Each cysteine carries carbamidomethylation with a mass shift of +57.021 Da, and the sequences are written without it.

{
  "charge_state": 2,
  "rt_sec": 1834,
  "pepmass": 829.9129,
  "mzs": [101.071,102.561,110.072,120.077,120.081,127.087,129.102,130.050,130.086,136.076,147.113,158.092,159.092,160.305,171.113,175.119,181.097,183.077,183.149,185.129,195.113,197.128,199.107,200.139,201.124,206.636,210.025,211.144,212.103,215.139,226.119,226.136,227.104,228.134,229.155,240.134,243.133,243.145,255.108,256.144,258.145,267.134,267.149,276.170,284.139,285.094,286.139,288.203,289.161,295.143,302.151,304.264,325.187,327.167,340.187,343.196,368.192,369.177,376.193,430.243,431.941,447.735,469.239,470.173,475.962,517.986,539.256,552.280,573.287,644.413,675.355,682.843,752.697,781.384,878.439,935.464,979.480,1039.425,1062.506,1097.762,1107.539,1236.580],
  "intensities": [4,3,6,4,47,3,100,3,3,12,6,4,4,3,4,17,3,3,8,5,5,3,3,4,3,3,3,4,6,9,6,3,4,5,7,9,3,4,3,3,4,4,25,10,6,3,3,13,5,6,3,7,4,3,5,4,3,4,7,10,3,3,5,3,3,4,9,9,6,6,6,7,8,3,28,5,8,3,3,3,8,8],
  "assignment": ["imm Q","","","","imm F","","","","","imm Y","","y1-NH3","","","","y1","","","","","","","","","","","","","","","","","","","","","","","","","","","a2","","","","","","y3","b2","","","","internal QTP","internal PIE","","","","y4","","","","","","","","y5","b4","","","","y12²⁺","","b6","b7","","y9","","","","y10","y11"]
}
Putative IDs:
1) FFKEQTPIEYSGGR, confident, 99%
Elemental formula: C76H111N19O23
Precursor error: +0.7 ppm
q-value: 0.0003
Precursor neutral mass: 1657.811 Da
Order taken from the database: I8-E9

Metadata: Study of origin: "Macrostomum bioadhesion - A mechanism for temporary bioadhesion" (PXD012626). Material from Macrostomum lignano was analysed. Conditions of this sample: strain: DV1. Enzymatic digestion was performed using trypsin. Spectra were acquired by HCD fragmentation; the instrument was Q Exactive.